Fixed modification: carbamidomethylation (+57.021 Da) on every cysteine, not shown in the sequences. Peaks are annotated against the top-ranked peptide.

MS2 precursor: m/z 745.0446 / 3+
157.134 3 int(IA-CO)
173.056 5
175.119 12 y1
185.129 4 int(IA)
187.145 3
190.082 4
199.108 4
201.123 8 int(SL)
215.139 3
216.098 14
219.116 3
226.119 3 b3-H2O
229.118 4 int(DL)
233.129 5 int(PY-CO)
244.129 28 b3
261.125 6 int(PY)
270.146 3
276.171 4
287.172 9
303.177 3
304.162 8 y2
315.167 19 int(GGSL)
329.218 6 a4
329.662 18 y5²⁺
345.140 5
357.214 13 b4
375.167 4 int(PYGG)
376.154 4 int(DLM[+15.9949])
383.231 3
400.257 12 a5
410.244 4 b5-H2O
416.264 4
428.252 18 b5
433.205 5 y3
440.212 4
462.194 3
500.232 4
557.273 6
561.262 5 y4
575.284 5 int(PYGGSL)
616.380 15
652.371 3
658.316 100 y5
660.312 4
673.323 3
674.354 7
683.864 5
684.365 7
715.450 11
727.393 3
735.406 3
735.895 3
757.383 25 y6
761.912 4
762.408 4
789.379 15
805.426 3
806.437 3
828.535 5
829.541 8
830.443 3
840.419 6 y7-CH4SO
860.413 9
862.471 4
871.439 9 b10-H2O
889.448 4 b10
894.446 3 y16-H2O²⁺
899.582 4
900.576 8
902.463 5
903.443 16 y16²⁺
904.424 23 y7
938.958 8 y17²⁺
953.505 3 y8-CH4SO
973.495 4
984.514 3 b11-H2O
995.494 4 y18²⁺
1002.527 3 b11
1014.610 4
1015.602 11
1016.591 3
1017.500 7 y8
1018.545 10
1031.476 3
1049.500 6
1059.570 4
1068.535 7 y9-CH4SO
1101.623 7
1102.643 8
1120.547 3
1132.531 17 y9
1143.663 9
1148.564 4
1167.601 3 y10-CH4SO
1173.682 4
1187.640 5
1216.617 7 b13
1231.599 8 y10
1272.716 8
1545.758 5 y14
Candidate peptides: {"SGVIAPYGGSLVDLM[+15.9949]VPQEER": 0.99}
Mods: oxidation on M15 | Chemical formula: C97H157N25O33S | Precursor error: +1.0 ppm | Cleavages seen: 15 of 20 | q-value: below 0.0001 | Order not shown by the fragments: S1-V3, P6-Y7, G8-S10
Probably mixed in: TNEQDALVSLLQR/2 at m/z 743.90, with b2 216.098, y2 303.177, b3 345.140, y3 416.264, y5 616.380, y6 715.450, y7 828.535

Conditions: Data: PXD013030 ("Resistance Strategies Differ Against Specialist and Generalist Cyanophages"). The study examines how naturally resistant marine Synechococcus cyanobacteria resist infection by specialist and generalist cyanophages, and whether resistance acts outside the cell (blocking entry) or inside it (arrest during infection). Proteomics was run on cyanobacterial cultures infected with cyanophages, plus an uninfected culture. Sample conditions: organism: Synechococcus; treatment: cyanophage infection. Digestion of the proteins employed trypsin. The spectra come from Q Exactive, and fragmentation was by HCD.